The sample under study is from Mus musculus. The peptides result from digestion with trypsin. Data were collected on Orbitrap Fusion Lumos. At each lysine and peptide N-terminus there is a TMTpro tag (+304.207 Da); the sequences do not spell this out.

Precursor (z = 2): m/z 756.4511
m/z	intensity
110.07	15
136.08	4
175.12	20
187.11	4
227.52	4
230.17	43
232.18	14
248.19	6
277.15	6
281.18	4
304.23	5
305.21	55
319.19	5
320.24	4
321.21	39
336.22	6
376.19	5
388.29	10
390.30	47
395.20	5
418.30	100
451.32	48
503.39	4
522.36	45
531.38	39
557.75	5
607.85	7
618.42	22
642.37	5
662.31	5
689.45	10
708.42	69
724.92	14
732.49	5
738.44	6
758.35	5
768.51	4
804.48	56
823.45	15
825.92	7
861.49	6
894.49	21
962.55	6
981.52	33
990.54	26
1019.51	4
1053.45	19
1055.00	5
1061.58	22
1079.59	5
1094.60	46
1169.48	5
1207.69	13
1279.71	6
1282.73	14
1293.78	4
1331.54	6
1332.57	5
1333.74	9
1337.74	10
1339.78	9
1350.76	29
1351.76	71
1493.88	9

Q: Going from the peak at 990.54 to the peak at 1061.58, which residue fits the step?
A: Gap: 71.04 | Match: alanine (A) | Residue mass: 71.04

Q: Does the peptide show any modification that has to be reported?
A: Yes, modified as follows: deamidation on N5.

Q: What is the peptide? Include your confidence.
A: ILSAN[Deamidated]GEAK, probability 99%

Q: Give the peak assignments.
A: b1+ = 418.30, y4+ = 708.42, b5+ = 804.48, cleaved tag = 305.21, y1+ = 451.32, a1+ = 390.30, y8+ = 1094.60, y2+ = 522.36, b2+ = 531.38, y7+ = 981.52, b7+ = 990.54, b8+ = 1061.58, b3+ = 618.42, y6+ = 894.49, y5+ = 823.45, b4+ = 689.45, a7+ = 962.55, b6+ = 861.49, a2+ = 503.39

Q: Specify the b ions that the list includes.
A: b1, b2, b3, b4, b5, b6, b7 and b8.

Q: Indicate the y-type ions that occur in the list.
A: y1, y2, y4, y5, y6, y7 and y8.

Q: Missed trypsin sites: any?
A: Count: 0.

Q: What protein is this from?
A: Plasma membrane calcium-transporting ATPase 1 (Atp2b1, G5E829), residues 614 to 622.